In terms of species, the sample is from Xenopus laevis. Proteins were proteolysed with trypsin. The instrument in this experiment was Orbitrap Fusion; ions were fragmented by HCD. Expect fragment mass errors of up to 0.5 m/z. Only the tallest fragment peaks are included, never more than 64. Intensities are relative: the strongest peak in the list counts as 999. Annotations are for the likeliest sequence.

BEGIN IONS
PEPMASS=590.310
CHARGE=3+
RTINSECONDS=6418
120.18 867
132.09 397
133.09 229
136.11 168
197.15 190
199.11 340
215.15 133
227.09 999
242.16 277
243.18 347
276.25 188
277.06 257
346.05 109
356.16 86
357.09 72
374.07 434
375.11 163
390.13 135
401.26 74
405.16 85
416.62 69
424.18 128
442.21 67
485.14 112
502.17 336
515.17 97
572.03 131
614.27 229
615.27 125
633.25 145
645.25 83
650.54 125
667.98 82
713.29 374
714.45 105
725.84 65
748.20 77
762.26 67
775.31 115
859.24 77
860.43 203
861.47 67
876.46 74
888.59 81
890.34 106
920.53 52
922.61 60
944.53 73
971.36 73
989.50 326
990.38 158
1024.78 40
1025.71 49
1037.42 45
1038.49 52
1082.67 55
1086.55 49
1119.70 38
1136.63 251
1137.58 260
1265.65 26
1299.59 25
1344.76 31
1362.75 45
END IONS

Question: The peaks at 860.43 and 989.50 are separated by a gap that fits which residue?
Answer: Spacing 129.07 -> glutamate (E), residue mass 129.04.

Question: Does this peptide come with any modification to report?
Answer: No, there is none to report.

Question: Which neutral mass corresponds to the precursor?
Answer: 1767.908 Da, the result of (m/z minus 1.00728) times 3.

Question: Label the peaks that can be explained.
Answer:
120.18  immonium F
132.09  y1
197.15  b2-H2O
215.15  b2
242.16  y2-H2O
390.13  y3-NH3
515.17  b5
614.27  b6
633.25  y5
713.29  b7
714.45  b7 13C
762.26  y6-H2O
860.43  b8
861.47  b8 13C
989.50  b9
990.38  b9 13C
1038.49  y8-H2O
1136.63  b10
1362.75  b12

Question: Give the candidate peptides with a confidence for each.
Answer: LTGKDVVFEFPEFQL
Confidence in the match: 99%
Other possibilities: none in contention

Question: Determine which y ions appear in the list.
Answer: y1 and y5.

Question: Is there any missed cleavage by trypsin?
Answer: 1, located after K4.

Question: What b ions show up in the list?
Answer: b2, b5, b6, b7, b8, b9, b10 and b12.